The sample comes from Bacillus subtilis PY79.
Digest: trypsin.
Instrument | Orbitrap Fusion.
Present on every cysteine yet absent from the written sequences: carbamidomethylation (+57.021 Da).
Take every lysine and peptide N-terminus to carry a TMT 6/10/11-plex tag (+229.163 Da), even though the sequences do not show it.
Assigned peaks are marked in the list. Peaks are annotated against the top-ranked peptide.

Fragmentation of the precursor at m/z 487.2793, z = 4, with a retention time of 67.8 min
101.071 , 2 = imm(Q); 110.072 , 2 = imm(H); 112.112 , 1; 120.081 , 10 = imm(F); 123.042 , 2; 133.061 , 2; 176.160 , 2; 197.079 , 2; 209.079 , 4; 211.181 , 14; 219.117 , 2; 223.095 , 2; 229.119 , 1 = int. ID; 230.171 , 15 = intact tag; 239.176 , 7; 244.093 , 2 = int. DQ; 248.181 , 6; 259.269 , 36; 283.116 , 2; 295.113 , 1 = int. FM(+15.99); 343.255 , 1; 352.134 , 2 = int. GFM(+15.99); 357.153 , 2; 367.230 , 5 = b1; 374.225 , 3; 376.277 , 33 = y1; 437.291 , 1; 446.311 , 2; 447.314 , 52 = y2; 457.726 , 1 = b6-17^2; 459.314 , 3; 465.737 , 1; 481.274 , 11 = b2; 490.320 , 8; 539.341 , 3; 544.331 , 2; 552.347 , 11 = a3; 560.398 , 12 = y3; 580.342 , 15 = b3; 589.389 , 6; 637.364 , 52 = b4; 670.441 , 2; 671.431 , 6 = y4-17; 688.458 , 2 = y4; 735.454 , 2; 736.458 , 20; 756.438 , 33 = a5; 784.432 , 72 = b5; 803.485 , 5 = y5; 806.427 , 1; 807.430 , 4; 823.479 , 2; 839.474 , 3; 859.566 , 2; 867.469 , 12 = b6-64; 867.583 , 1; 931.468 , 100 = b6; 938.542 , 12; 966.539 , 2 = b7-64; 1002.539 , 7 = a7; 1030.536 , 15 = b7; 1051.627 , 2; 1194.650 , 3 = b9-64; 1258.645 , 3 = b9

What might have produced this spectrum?
HNVGFM(+15.99)VIDQLAK
Certainty: confident

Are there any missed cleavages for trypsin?
Count: 0.

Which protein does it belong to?
Peptidyl-tRNA hydrolase (pth, P37470), residues 19 to 31.

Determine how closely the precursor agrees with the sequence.
Expected m/z 487.2788; deviation +1.0 ppm.

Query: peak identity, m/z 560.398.
m/z 560.398 is y3: the last 3 residues (LAK), charge 1+.